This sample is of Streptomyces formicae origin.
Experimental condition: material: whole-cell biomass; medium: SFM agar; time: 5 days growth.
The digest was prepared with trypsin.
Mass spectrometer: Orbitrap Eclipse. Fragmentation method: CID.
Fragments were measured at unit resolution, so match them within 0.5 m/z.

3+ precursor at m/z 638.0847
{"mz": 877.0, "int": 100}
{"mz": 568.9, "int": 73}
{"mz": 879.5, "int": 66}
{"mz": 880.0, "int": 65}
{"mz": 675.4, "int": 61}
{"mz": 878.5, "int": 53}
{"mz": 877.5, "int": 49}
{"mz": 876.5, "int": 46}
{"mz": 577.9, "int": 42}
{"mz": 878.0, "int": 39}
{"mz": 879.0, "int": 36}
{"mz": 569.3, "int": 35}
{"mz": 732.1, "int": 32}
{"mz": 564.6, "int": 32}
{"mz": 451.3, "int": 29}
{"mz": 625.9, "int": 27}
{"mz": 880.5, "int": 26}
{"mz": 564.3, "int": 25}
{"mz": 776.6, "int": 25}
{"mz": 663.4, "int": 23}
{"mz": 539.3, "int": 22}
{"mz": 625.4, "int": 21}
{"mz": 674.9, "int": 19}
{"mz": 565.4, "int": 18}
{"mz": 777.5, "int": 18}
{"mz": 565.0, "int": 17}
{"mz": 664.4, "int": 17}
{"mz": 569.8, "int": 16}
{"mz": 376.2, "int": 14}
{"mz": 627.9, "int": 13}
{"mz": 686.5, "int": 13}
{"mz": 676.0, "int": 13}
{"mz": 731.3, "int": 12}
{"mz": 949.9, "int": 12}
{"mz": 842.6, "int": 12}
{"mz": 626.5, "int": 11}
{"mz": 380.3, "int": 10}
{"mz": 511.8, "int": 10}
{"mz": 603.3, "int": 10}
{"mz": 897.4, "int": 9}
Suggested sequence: [+304.2071]-K[+304.2071]VGQDIVIK[+304.2071]
Chance of being right: 0.99
Runners-up: none found
Elemental formula: C69[13C]21H157N15[15N]6O22
Mass error: -0.8 ppm
Share of listed intensity explained: 25%
Bonds covered: 5 of 8
Species: Streptomyces formicae
Observed mass: 1911.232 Da
Residues whose order the peaks leave open: K1-Q4
Annotation:
y1 451.3
b4 2+ 511.8
y2 564.6
b5 2+ 568.9
b6 2+ 625.9
y3 663.4
b7 2+ 675.4
b8 2+ 731.3
y4 776.6